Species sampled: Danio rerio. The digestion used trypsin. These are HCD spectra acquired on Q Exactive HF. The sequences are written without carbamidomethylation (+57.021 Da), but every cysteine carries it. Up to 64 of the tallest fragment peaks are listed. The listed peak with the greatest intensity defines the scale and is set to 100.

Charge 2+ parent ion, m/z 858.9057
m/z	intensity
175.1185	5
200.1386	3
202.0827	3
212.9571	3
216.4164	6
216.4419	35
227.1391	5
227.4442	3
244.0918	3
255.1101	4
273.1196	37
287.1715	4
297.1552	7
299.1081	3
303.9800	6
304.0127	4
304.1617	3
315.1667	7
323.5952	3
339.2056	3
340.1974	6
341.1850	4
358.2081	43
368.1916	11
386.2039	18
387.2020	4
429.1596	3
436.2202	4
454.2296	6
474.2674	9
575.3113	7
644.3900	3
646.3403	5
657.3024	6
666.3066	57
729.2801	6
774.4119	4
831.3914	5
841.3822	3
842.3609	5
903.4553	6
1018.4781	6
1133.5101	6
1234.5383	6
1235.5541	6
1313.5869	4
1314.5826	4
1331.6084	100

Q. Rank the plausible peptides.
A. ASGGIPTDDEQATGLER
How sure: very high

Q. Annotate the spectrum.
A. y_12 (1331.6084); y_12^2 (666.3066); a_5 (358.2081); b_4 (273.1196); b_5 (386.2039); b_5-H2O (368.1916); y_4 (474.2674); int SGGI (315.1667); y_5 (575.3113); y_9 (1018.4781); y_8 (903.4553); y_10 (1133.5101); y_12-H2O^2 (657.3024); y_1 (175.1185); y_12-NH3 (1314.5826); b_4-H2O (255.1101); y_7 (774.4119); y_12-H2O (1313.5869); int PTDD (429.1596); int SGG (202.0827); y_2 (304.1617)

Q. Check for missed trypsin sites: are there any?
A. No missed cleavages.

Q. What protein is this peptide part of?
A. Cytochrome c oxidase subunit 5B, mitochondrial (cox5bb, A0AB13A3X0), residues 31 to 47.